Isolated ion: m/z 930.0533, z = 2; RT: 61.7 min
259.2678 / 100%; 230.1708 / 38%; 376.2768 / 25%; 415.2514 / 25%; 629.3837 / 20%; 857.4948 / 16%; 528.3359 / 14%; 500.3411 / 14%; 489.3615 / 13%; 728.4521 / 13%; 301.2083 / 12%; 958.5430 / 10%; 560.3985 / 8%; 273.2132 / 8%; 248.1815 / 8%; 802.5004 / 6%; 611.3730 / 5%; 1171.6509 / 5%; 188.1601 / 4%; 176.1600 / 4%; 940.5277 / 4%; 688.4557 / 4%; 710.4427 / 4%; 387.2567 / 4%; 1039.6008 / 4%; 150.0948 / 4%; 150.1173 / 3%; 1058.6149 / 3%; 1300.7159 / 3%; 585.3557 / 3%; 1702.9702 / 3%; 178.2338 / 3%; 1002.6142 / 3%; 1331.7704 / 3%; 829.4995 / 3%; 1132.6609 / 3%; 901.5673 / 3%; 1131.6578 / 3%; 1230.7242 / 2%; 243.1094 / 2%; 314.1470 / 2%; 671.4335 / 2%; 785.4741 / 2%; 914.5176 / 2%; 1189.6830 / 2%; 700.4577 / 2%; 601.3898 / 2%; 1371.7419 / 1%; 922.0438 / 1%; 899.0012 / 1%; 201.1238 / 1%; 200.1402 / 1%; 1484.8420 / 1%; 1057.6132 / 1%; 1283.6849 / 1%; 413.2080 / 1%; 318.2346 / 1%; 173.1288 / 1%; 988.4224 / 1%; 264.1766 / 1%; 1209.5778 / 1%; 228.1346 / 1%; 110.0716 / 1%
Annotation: {"internal TV-CO": 173.13, "internal NI-CO": 200.14, "internal TV": 201.12, "internal NI": 228.13, "cleaved tag": 230.17, "internal NQ": 243.11, "a1": 273.21, "b1": 301.21, "internal NQA": 314.15, "y1": 376.28, "a2": 387.26, "b2": 415.25, "y2": 489.36, "a3": 500.34, "b3": 528.34, "y3": 560.40, "a4": 601.39, "b4-H2O": 611.37, "b4": 629.38, "y4-NH3": 671.43, "y4": 688.46, "a5": 700.46, "b5-H2O": 710.44, "b5": 728.45, "y5-NH3": 785.47, "y5": 802.50, "a6": 829.50, "b6": 857.49, "y6": 901.57, "b7-H2O": 940.53, "b7": 958.54, "y7": 1002.61, "b8-H2O": 1039.60, "b8": 1057.61, "y8": 1131.66, "y8 13C": 1132.66, "b9": 1171.65, "y9": 1230.72, "y10": 1331.77}
Matches:
1. (tmt)-ANITVETVNQAIK(tmt) (confidence 0.99)
Chemical formula: C76[13C]8H145N19[15N]2O25; Mass error: -0.5 ppm; Bonds covered: 12 of 12; Neutral mass: 1858.092 Da; Order not fixed by the main ion series: none

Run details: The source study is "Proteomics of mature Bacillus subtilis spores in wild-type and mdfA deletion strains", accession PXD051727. Organism(s): Bacillus subtilis PY79. Sample details: strain: PY79; material: mature spores; extract: high pH reversed-phase peptide fraction; fraction: 5. Protein digestion was performed with trypsin. The instrument used was Orbitrap Fusion.